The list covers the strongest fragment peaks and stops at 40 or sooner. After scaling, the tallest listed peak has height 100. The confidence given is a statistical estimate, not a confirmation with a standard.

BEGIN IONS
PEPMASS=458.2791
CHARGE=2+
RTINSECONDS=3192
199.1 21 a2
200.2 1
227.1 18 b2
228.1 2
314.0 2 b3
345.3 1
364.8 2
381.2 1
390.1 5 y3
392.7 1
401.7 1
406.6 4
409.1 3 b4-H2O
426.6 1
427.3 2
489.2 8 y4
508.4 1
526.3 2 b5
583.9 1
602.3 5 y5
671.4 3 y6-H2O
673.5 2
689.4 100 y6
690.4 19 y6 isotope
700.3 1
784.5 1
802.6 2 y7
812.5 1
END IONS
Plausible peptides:
#1 LISLVNEK 0.99
Calculated monoisotopic mass: 914.5437 Da
Share of listed intensity explained: 88%
Bonds covered: 5 of 7
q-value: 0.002
Protein match: nicotinate phosphoribosyltransferase (mhp408, Q600P7)
Protein's organism: Mesomycoplasma hyopneumoniae
Neutral mass: 914.544 Da
Order not shown by the fragments: N6-K8

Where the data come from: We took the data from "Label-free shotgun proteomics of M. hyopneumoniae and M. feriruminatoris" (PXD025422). Species in the dataset: Mesomycoplasma hyopneumoniae 232 and Mycoplasma feriruminatoris. The proteins underwent trypsin digestion. Tandem mass spectra were obtained on LTQ Orbitrap Velos by means of CID fragmentation. The fragment scans are low resolution (about ±0.5 m/z).